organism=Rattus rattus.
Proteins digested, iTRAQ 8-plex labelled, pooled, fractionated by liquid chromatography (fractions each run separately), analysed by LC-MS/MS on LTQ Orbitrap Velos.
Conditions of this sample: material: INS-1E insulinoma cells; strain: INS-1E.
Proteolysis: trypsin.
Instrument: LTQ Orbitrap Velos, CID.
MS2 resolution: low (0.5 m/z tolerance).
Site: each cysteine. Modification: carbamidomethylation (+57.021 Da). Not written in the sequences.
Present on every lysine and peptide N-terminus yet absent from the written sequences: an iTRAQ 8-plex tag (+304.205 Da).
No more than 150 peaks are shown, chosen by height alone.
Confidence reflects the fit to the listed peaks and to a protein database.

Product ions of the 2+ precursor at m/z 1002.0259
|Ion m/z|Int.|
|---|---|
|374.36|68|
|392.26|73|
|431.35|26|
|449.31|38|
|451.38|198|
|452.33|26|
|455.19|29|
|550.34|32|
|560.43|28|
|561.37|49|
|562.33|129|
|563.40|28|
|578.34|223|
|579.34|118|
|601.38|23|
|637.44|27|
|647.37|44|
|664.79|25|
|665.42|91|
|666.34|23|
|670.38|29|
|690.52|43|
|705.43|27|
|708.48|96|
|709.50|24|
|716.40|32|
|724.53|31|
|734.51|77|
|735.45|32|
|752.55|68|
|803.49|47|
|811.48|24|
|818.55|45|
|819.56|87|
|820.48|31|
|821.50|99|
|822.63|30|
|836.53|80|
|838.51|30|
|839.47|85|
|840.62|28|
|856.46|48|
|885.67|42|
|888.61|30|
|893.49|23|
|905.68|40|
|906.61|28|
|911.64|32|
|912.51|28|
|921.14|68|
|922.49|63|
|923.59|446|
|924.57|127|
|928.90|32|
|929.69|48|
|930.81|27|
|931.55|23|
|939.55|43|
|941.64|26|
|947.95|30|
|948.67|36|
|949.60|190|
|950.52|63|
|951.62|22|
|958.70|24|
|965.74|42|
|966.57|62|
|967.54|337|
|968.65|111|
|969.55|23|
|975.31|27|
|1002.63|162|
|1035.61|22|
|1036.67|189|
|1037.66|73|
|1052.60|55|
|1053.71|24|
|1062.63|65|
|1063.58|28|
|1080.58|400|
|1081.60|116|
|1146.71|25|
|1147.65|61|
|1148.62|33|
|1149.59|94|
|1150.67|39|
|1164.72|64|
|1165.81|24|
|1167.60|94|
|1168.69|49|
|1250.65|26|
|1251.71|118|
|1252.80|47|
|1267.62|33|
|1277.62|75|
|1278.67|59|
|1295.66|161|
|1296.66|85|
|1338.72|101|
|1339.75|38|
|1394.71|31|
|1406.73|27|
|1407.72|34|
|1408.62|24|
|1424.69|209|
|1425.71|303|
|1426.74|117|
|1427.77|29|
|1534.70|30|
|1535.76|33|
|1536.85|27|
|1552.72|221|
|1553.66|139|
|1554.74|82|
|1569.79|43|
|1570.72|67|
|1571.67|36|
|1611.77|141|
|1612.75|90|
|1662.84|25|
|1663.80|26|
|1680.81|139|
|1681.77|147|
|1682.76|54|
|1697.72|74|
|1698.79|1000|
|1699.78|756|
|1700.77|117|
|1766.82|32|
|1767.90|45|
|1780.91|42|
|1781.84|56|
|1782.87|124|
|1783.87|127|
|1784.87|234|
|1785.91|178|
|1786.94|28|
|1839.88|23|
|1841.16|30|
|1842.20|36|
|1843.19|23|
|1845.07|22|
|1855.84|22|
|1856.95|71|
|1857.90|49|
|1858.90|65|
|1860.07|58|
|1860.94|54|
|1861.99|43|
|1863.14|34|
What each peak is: 451.38 = y1 | 708.48 = y3 | 836.53 = y4 | 923.59 = y5 | 1036.67 = y6 | 1164.72 = y7 | 1251.71 = y8 | 1338.72 = y9 | 1425.71 = y10 | 1611.77 = y12 | 392.26 = b1 | 449.31 = b2 | 578.34 = b3 | 665.42 = b4 | 752.55 = b5 | 839.47 = b6 | 967.54 = b7 | 1080.58 = b8 | 1167.60 = b9 | 1295.66 = b10 | 1424.69 = b11 | 1552.72 = b12 | 562.33 = y2-NH3 | 690.52 = y3-H2O | 818.55 = y4-H2O | 819.56 = y4-NH3 | 1146.71 = y7-H2O | 1147.65 = y7-NH3 | 431.35 = b2-H2O | 647.37 = b4-H2O | 821.50 = b6-H2O | 1062.63 = b8-H2O | 1149.59 = b9-H2O | 1277.62 = b10-H2O | 1406.73 = b11-H2O | 1534.70 = b12-H2O | 1535.76 = b12-NH3 | 550.34 = a3 | 637.44 = a4 | 811.48 = a6 | 1052.60 = a8 | 1267.62 = a10 | 452.33 = y1 isotope | 563.40 = y2-NH3 isotope | 666.34 = b4 isotope | 709.50 = y3 isotope | 820.48 = y4-NH3 isotope | 822.63 = b6-H2O isotope | 840.62 = b6 isotope | 924.57 = y5 isotope | 968.65 = b7 isotope | 1037.66 = y6 isotope | 1081.60 = b8 isotope | 1148.62 = y7-NH3 isotope | 1165.81 = y7 isotope | 1168.69 = b9 isotope | 1252.80 = y8 isotope | 1296.66 = b10 isotope | 1339.75 = y9 isotope | 1426.74 = y10 isotope | 1553.66 = b12 isotope | 1612.75 = y12 isotope
First choice: SGESSSQLSQEQK
Confidence: 0.99
Not ruled out: none close
Formula: C68[13C]14H139N23[15N]2O32
Calculated mass: 2002.0428 Da
Mass error: -2.8 ppm
Intensity explained: 49%
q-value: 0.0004
Observed mass: 2002.037 Da